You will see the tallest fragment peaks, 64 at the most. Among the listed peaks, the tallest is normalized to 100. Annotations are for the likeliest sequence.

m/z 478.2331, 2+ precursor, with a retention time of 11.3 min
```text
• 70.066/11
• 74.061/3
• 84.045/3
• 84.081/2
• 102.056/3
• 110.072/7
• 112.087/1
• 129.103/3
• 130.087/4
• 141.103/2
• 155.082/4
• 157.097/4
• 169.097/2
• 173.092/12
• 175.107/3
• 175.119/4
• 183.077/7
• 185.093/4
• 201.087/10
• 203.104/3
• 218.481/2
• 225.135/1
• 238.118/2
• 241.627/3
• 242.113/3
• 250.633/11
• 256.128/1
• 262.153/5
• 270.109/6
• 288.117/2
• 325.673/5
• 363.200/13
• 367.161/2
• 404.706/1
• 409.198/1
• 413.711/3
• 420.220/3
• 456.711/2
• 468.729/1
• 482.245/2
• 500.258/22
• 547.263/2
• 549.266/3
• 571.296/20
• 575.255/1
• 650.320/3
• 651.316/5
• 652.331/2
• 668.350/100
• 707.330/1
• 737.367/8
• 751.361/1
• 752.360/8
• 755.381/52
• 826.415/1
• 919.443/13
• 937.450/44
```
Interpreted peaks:
* 175.119 = y1 +R
* 262.153 = y2 +S
* 363.200 = y3 +T
* 500.258 = y4 +H
* 250.633 = y4++
* 571.296 = y5 +A
* 668.350 = y6 +P
* 755.381 = y7 +S
* 826.415 = y8 +A
* 413.711 = y8++
* 201.087 = b2 +EA
* 288.117 = b3 +S
* 482.245 = y4-H2O
* 241.627 = y4-H2O++
* 651.316 = y6-NH3
* 325.673 = y6-H2O++
* 737.367 = y7-H2O
* 404.706 = y8-H2O++
* 183.077 = b2-H2O
* 270.109 = b3-H2O
* 367.161 = b4-H2O
* 575.255 = b6-H2O
* 102.056 = a1
* 173.092 = a2
* 141.103 = internal-PA-CO
* 157.097 = internal-SP-CO
* 169.097 = internal-PA
* 185.093 = internal-SP
* 238.118 = internal-ASP-H2O
* 256.128 = internal-ASP
* 70.066 = P immonium
* 74.061 = T immonium
* 84.045 = E-H2O immonium
* 110.072 = H immonium
* 112.087 = R-NH3 immonium
Suggested sequence: EASPAHTSR (0.99)
Calculated mass: 954.4519 Da
Precursor mass error: -0.3 ppm
Bonds covered: 8 of 8
Protein: Acyl-CoA dehydrogenase family member 10 (ACAD10, Q6JQN1)
Residues: 641-649
Organism: Homo sapiens
Precursor neutral mass: 954.452 Da
Residues the ladder does not order: none

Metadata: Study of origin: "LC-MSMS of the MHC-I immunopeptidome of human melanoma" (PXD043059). Sample: Homo sapiens. Keep in mind that nobody digested this sample with a protease before measuring it. The experiment used orbitrap as its mass spectrometer.